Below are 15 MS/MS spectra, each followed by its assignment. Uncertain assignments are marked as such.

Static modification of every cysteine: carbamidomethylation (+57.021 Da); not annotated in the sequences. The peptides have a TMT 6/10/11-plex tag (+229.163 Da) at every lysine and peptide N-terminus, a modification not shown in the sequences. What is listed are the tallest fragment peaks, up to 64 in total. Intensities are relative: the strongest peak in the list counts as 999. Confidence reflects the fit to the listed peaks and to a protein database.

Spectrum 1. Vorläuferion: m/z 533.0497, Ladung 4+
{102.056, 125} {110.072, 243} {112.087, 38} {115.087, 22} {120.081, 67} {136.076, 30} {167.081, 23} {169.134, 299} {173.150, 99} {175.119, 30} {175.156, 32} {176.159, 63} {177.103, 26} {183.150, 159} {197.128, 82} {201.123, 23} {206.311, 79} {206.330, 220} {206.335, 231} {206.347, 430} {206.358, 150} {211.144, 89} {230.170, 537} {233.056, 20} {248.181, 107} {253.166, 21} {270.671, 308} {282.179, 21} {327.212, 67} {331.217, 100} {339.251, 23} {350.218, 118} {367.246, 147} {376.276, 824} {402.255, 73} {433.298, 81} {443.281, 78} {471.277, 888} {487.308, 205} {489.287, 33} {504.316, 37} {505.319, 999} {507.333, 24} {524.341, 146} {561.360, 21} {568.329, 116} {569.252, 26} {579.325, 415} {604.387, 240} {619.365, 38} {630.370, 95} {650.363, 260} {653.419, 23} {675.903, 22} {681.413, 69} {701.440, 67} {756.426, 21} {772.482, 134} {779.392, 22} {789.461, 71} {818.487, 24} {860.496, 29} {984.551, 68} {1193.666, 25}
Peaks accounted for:
E immonium	102.056
R-NH3 immonium	112.087
internal PV-CO	169.134
internal PL-CO	183.150
internal PV	197.128
internal PL	211.144
cleaved tag	230.170
y(2)++	253.166
b(1)+	331.217
internal PLR	367.246
y(1)+	376.276
b(2)+	402.255
b(3)-H3PO4+	471.277
y(2)-H2O+	487.308
y(2)+	505.319
b(4)-H3PO4+	568.329
b(3)+	569.252
internal PLRPD	579.325
y(3)+	604.387
b(10)-H3PO4++	630.370
internal PLRPDA	650.363
y(10)++	675.903
b(5)-H3PO4+	681.413
y(4)+	701.440
y(5)+	772.482
b(5)+	779.392
y(7)+	984.551
Top hit: TAS(+79.97)PLPLRPDAPVEK (99%)
Organism: Homo sapiens

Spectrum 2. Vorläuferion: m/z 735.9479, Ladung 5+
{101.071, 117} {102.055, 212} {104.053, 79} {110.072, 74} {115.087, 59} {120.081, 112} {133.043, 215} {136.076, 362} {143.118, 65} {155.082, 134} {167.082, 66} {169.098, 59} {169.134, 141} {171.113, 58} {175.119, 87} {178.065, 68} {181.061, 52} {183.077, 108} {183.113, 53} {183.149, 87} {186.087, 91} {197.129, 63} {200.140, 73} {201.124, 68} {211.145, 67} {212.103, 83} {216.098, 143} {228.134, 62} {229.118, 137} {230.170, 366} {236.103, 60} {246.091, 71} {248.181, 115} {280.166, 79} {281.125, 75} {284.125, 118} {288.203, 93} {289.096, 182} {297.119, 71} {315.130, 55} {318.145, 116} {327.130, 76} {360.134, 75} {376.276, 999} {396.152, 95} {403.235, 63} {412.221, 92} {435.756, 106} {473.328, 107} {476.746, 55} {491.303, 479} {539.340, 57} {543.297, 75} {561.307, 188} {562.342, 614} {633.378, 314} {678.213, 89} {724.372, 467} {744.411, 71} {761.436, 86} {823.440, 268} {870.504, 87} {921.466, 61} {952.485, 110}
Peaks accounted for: none made
Top hit: unknown

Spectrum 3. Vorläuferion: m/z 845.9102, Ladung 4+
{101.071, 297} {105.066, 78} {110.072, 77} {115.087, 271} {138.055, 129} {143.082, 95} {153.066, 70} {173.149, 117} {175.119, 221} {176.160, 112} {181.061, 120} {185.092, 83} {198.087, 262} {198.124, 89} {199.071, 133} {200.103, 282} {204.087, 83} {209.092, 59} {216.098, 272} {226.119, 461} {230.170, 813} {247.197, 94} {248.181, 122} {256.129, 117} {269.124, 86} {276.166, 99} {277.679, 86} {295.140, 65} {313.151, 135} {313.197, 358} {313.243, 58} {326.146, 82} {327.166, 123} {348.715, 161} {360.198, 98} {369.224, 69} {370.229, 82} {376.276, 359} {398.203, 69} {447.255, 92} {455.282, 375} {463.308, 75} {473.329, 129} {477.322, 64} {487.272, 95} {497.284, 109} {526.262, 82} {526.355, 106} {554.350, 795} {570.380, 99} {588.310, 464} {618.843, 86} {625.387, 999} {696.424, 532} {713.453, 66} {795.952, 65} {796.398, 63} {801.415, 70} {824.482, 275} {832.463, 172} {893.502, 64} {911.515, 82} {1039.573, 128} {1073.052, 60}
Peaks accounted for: none made
Top hit: unknown

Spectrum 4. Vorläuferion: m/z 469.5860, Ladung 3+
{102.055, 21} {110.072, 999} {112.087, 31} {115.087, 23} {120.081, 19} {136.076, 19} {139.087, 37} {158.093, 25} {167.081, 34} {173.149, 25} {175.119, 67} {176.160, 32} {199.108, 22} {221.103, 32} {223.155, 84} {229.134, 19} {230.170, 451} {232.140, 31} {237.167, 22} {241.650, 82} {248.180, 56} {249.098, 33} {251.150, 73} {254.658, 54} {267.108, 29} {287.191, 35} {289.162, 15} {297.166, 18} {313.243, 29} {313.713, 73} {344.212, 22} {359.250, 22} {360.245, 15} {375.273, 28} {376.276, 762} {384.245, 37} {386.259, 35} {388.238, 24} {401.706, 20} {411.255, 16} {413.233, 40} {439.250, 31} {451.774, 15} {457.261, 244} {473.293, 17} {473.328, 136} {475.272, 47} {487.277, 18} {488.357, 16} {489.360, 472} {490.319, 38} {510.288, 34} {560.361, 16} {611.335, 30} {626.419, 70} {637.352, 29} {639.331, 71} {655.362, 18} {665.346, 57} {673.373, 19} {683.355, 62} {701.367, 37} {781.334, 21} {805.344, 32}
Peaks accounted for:
E immonium	102.055
H immonium	110.072
internal HL-CO	223.155
cleaved tag	230.170
internal EH-H2O	249.098
internal HL	251.150
internal EH	267.108
b(1)+	287.191
y(3)++	313.713
y(1)-NH3+	359.250
a(2)+	360.245
y(1)+	376.276
b(2)+	388.238
b(3)-H3PO4+	457.261
y(2)+	489.360
y(3)+	626.419
b(5)-H3PO4+	683.355
b(5)+	781.334
Top hit: GTS(+79.97)PEHLK (98%)
Organism: Homo sapiens

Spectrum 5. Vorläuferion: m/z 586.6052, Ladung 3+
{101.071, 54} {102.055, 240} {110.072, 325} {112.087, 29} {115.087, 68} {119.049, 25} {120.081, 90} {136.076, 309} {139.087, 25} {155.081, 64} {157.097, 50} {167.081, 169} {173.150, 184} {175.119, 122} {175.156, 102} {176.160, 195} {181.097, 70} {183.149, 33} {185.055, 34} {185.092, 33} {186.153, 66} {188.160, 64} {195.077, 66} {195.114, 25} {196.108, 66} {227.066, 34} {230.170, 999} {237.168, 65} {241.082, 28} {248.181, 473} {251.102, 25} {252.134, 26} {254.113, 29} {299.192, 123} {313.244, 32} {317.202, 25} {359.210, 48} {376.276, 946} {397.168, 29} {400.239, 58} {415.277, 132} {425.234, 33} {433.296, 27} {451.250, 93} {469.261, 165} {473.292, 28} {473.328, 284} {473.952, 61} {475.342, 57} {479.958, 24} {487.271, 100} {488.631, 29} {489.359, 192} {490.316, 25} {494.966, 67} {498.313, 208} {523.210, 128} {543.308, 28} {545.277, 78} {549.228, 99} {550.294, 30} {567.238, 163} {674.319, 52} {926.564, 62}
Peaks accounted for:
R-NH3 immonium	112.087
cleaved tag	230.170
y(1)+	376.276
b(1)+	397.168
b(2)-H3PO4+	400.239
y(5)++	415.277
y(2)+	489.359
y(7)-H3PO4++	498.313
b(3)-H3PO4+	567.238
Top hit: S(+79.97)TS(+79.97)PS(+79.97)PSRLK (60%) / ST(+79.97)S(+79.97)PS(+79.97)PSRLK (35%)
Too few site-determining ions to place the modification firmly.
Organism: Homo sapiens

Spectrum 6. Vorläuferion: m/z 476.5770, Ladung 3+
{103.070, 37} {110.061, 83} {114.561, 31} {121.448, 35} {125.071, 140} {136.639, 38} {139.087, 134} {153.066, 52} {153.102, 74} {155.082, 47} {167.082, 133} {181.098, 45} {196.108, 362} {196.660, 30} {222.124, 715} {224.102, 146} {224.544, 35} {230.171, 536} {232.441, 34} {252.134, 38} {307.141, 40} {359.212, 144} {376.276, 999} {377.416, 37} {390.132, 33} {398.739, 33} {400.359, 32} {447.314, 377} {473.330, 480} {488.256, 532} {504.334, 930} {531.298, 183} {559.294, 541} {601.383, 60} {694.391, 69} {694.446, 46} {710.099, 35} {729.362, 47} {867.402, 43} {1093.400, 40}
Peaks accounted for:
internal PG	155.082
cleaved tag	230.171
b(1)+	359.212
y(1)+	376.276
y(2)+	447.314
b(2)+	488.256
y(3)+	504.334
a(3)+	531.298
b(3)+	559.294
y(4)+	601.383
b(5)-H3PO4+	729.362
Top hit: EEATS(+79.97)PGAK (85%) / EEAT(+79.97)SPGAK (15%)
Too few site-determining ions to place the modification firmly.
Organism: Homo sapiens

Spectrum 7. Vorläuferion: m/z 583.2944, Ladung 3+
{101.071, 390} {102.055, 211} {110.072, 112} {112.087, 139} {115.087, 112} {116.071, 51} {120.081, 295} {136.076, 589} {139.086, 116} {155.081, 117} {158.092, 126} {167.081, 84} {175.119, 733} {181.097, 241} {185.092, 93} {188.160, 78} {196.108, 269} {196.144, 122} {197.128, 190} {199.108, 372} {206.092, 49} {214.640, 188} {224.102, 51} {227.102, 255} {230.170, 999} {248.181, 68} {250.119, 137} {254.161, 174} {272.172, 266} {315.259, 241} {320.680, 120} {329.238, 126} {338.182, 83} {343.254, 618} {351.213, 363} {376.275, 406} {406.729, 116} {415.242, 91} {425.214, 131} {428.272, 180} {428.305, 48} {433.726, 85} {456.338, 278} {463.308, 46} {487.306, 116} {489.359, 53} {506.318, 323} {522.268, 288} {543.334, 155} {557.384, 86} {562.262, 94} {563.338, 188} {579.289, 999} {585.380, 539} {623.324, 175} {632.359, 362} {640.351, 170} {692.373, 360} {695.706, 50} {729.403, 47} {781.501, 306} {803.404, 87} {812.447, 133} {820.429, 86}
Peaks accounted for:
Q immonium	101.071
R-NH3 immonium	112.087
Y immonium	136.076
y(1)-NH3+	158.092
y(1)+	175.119
cleaved tag	230.170
a(1)+	315.259
y(2)+	338.182
b(1)+	343.254
y(3)+	425.214
b(2)+	506.318
y(4)+	522.268
y(5)-NH3+	562.262
b(3)+	563.338
y(5)+	579.289
b(4)-H3PO4+	632.359
y(6)+	692.373
y(7)-NH3+	803.404
y(7)+	820.429
Top hit: LYGS(+79.97)PTQIGPSYR (98%)
Organism: Homo sapiens

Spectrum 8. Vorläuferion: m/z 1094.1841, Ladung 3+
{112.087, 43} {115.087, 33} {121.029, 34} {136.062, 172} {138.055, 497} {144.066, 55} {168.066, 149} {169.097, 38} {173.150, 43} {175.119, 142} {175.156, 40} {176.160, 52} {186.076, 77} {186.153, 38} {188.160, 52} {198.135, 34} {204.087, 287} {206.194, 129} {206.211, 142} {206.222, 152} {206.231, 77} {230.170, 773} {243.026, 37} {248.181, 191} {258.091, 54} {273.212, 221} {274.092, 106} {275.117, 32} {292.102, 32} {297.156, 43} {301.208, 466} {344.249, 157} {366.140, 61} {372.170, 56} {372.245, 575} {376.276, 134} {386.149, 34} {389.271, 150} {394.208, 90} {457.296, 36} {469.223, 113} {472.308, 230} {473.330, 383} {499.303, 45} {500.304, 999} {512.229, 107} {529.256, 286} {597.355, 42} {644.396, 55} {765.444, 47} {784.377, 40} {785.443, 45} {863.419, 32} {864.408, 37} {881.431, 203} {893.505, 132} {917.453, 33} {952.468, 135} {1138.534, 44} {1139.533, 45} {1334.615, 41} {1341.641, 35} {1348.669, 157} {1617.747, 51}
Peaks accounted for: none made
Top hit: no peptide assigned

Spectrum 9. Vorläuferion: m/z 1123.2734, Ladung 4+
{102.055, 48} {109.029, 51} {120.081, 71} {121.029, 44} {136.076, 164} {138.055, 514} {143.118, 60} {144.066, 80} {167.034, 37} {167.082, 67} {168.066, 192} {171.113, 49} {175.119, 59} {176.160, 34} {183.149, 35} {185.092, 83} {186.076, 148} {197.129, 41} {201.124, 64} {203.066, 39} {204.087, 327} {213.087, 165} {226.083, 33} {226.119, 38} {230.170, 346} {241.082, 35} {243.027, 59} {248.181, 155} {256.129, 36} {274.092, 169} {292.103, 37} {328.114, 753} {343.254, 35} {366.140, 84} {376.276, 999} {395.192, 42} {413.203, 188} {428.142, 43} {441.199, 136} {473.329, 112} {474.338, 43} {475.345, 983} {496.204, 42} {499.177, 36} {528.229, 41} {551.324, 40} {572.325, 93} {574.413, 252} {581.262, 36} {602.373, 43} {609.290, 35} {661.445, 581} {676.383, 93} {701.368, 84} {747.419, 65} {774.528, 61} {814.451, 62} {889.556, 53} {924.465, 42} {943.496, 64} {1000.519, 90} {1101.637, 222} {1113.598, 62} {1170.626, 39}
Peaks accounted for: none made
Top hit: no peptide assigned

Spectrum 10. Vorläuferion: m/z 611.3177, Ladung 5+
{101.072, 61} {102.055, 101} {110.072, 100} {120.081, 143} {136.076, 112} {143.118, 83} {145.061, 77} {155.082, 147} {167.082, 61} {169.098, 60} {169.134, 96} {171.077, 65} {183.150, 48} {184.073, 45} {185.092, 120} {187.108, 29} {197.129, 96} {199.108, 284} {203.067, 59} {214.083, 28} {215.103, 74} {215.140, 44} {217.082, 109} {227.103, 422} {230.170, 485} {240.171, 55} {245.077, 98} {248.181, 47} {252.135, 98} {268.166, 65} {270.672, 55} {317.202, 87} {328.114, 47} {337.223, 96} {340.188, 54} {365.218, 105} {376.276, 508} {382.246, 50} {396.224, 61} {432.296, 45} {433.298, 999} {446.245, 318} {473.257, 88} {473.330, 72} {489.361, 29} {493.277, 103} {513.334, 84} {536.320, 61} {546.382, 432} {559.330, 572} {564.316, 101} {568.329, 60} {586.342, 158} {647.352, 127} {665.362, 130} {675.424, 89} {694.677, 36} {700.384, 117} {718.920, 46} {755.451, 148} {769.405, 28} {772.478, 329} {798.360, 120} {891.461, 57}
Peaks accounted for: none made
Top hit: no reliable match

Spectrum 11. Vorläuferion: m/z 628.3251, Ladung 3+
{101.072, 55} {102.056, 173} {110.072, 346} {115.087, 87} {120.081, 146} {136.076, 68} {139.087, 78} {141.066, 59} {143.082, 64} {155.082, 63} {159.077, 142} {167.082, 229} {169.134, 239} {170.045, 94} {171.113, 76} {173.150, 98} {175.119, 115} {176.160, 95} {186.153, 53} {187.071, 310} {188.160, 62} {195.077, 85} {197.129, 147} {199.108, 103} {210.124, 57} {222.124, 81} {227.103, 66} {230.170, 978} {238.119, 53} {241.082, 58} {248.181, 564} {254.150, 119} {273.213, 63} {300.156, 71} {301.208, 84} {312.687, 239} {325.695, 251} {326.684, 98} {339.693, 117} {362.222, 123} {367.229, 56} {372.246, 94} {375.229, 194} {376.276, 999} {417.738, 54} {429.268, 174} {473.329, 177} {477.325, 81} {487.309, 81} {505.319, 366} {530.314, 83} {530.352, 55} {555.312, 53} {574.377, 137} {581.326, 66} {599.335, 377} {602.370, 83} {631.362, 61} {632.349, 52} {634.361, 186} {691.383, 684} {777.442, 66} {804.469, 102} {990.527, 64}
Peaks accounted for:
E immonium	102.056
cleaved tag	230.170
internal PVG	254.150
a(1)+	273.213
internal GEI	300.156
b(1)+	301.208
b(2)+	372.246
y(1)+	376.276
b(3)+	429.268
y(2)-H2O+	487.309
y(2)+	505.319
b(4)+	530.314
b(5)-H3PO4+	599.335
y(3)+	634.361
y(4)+	691.383
y(5)+	804.469
y(7)+	990.527
Top hit: AAGTS(+79.97)PVGEIGEEK (98%)
Organism: Homo sapiens

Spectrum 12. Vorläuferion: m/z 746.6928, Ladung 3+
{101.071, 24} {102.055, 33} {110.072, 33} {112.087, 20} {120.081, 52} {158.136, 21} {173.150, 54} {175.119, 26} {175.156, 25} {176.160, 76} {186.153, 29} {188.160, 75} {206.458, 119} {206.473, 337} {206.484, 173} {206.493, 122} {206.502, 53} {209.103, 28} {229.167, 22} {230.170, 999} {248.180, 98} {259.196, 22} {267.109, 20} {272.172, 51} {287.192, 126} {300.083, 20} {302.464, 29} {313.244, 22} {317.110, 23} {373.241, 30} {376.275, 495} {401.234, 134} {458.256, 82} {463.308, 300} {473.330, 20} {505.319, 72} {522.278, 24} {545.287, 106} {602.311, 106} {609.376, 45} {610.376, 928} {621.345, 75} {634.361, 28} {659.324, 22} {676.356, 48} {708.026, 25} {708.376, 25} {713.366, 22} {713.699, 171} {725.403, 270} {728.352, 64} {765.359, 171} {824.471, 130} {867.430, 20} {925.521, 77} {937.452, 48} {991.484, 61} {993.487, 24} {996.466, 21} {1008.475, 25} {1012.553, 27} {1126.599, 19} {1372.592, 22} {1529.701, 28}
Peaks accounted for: none made
Top hit: not identified

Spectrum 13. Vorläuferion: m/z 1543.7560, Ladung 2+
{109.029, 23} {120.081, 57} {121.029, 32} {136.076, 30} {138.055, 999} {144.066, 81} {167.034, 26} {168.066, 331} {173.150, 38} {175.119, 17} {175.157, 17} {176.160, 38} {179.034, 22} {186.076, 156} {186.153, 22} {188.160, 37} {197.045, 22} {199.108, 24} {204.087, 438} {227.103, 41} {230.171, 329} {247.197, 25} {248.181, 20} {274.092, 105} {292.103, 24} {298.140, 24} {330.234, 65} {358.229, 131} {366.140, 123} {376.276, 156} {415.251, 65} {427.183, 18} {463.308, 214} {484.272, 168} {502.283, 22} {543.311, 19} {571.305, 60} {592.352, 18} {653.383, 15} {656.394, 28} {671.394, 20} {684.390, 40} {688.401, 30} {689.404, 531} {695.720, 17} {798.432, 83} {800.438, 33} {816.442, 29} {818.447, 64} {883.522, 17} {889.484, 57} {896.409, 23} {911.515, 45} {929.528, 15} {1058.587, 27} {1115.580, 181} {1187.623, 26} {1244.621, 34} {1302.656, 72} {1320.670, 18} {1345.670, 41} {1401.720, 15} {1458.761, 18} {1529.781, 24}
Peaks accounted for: none made
Top hit: none found

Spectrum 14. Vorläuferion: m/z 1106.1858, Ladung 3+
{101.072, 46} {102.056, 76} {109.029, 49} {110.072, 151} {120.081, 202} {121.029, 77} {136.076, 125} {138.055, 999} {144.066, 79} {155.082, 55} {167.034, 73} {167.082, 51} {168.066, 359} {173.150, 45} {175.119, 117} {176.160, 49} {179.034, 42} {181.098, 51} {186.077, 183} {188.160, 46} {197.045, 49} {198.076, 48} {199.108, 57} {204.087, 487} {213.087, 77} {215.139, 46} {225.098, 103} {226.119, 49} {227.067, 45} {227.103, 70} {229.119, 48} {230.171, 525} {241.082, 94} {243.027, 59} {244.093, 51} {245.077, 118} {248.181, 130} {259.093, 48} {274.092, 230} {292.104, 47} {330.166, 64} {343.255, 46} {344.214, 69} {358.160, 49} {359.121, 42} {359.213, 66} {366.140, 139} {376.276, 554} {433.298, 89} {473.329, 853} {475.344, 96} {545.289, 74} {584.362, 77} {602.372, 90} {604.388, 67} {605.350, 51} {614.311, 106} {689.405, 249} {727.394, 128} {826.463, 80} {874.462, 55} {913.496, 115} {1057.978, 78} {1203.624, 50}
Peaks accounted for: none made
Top hit: unassigned

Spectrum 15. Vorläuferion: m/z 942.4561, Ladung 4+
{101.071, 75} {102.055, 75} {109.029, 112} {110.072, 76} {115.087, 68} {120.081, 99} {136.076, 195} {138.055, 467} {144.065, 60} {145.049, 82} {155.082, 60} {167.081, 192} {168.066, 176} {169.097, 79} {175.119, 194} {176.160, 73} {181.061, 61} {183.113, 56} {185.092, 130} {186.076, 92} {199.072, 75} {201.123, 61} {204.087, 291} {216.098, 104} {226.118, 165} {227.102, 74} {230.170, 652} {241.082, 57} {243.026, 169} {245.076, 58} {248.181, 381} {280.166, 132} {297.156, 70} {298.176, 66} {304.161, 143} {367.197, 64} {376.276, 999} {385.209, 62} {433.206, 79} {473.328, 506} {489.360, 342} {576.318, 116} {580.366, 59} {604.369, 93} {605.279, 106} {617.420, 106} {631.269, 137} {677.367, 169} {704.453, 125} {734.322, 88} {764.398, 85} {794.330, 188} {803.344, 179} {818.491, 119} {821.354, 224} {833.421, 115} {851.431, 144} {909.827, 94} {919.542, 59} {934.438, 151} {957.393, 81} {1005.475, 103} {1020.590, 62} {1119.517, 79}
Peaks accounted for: none made
Top hit: unidentified

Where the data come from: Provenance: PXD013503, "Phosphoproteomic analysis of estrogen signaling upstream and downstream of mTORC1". The sample was sourced from Homo sapiens. MS/MS acquired on Q Exactive.